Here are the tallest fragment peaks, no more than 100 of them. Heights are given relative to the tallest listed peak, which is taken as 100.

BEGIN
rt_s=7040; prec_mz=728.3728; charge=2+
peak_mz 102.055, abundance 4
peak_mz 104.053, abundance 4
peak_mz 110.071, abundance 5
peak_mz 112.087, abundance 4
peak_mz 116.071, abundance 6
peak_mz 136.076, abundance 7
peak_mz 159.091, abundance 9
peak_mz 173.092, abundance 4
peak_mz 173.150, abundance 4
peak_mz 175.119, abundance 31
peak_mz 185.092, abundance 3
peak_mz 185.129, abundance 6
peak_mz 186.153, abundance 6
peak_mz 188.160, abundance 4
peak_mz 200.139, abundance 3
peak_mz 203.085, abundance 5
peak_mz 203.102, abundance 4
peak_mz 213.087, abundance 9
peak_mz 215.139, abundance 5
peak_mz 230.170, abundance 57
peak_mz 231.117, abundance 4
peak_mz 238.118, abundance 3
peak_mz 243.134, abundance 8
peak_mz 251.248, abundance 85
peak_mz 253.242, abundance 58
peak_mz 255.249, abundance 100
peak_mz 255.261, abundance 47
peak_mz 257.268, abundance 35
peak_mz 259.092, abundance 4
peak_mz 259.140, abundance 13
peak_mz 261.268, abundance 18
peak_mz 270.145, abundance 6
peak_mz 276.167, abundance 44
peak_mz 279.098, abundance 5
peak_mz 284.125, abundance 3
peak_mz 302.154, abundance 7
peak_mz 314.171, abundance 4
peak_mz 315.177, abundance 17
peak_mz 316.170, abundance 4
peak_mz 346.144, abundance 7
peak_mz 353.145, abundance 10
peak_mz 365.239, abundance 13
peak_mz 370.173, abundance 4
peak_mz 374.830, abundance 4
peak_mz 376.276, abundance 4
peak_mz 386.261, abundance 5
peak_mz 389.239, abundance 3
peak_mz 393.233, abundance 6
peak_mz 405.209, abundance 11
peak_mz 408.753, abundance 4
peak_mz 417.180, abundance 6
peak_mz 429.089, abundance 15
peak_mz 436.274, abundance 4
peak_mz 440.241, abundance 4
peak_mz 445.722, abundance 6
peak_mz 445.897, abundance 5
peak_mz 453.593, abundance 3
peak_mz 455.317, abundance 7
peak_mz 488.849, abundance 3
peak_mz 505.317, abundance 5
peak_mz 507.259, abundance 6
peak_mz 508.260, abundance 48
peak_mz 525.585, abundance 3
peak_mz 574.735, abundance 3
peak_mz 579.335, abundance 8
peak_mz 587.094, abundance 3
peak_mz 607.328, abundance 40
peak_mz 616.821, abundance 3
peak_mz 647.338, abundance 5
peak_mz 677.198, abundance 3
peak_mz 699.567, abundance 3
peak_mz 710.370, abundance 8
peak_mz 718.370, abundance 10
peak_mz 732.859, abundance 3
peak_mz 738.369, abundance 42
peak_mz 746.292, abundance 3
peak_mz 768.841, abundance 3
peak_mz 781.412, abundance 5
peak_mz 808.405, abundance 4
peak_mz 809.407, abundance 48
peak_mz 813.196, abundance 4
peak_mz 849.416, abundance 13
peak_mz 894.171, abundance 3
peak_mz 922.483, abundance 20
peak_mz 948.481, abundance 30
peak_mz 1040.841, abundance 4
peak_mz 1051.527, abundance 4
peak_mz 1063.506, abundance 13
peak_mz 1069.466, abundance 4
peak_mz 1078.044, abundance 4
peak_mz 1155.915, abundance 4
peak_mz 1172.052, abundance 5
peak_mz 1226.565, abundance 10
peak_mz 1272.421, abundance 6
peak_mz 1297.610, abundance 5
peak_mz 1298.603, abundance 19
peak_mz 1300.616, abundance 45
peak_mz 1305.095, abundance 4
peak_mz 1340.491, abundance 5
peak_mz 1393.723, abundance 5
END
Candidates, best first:
1. (+229.16)-YDVMALEETR: confident
Mods: a TMT 6/10/11-plex tag on the N-terminus | Chemical formula: C60[13C]4H103N14[15N]O21S | Error: +2.2 ppm | Bonds covered: 9 of 9 | Observed mass: 1454.731 Da
Identified fragments:
175.119 y1
276.167 y2
405.209 y3
647.338 y5
718.370 y6
849.416 y7
948.481 y8
1063.506 y9
393.233 b1
508.260 b2
607.328 b3
738.369 b4
809.407 b5
922.483 b6
1051.527 b7
259.140 y2-NH3
365.239 a1
579.335 a3
710.370 a4
781.412 a5
302.154 internal VMA
314.171 internal ALE
316.170 internal MAL
346.144 internal DVM
417.180 internal DVMA
102.055 immonium E
104.053 immonium M
112.087 immonium R-NH3
136.076 immonium Y
230.170 cleaved tag

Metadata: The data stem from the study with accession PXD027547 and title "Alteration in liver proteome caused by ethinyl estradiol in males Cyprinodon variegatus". Sample organism: Cyprinodon variegatus. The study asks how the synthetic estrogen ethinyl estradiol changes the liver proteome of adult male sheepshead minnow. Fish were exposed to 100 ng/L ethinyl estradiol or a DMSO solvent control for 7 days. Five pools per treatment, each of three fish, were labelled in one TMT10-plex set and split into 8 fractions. Proteolysis was carried out with trypsin. Data acquired on LTQ Orbitrap Elite.